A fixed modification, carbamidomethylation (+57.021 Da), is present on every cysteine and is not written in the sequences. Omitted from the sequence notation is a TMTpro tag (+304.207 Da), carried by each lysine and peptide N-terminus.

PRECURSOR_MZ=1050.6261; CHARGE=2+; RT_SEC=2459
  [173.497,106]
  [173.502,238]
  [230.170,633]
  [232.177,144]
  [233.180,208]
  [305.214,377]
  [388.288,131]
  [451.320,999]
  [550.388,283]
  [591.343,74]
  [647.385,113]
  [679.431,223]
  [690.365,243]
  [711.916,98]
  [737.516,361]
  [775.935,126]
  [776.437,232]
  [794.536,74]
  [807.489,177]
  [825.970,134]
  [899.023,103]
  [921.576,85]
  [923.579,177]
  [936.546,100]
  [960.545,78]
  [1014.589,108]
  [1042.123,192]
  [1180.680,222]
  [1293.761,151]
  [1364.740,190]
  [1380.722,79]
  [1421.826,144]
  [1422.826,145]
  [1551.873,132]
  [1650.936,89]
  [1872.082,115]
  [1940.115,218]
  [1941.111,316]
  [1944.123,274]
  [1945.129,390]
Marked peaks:
* 451.32 = y(1)+ +K
* 550.39 = y(2)+ +V
* 679.43 = y(3)+ +E
* 807.49 = y(4)+ +Q
* 737.52 = b(1)+ +K
* 794.54 = b(2)+ +G
* 923.58 = b(3)+ +E
* 1180.68 = b(5)+ +QE
* 1293.76 = b(6)+ +L
* 647.39 = b(6)++
* 1421.83 = b(7)+ +Q
* 775.94 = b(8)++ +E
* 305.21 = intact tag
* 776.44 = b(8)++ 13C
* 1422.83 = b(7)+ 13C
Candidate: KGEQELQEVK
Estimated confidence: firm, 99%
Modified residues: only the fixed ones | Chemical formula: C74[13C]21H161N17[15N]6O28 | Calculated mass: 2099.2408 Da | Matched intensity: 46% | Precursor neutral mass: 2099.238 Da | Residues whose order the peaks leave open: Q4-E5

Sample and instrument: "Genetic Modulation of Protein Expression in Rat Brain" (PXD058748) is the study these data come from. The sample is from Rattus norvegicus. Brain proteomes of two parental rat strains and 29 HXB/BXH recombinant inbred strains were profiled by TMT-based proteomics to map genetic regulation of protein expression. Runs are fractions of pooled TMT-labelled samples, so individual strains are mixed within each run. The sample: material: whole brain. Peptides were produced with trypsin as the protease. Acquired on Orbitrap Fusion with HCD.